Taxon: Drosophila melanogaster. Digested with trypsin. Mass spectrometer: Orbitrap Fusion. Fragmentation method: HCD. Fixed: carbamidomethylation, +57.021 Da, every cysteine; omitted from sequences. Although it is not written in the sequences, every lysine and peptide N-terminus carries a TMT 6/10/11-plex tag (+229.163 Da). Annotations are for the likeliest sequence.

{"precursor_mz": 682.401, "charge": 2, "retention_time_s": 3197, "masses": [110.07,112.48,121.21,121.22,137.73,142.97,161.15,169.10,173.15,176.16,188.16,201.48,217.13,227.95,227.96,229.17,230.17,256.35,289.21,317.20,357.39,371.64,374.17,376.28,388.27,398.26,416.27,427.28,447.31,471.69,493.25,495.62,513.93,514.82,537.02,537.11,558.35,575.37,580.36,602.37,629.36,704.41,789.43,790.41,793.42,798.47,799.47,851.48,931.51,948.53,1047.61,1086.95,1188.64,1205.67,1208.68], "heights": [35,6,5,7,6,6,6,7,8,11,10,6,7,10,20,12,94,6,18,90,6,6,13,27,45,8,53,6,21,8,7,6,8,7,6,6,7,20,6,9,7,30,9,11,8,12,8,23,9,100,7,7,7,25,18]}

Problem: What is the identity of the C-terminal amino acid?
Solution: The residue is lysine (K).

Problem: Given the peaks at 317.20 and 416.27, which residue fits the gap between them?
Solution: The gap is 99.07, which matches valine (V), residue mass 99.07.

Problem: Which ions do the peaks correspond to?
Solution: {"230.17": "cleaved tag", "289.21": "a1", "317.20": "b1", "374.17": "int(PFE)", "376.28": "y1", "388.27": "a2", "398.26": "b2-H2O", "416.27": "b2", "447.31": "y2", "558.35": "y3-NH3", "575.37": "y3", "704.41": "y4", "789.43": "b5", "851.48": "y5", "931.51": "y6-NH3", "948.53": "y6", "1047.61": "y7"}

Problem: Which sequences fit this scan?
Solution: SVPFEQAK [99%]

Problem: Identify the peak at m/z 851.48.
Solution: Peak at m/z 851.48, assigned y5: the last 5 residues (FEQAK), charge 1+.

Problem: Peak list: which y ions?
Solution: y1, y2, y3, y4, y5, y6 and y7.

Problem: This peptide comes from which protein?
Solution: KRR1 small subunit processome component homolog (dbe, Q9VPU8), residues 108 to 115.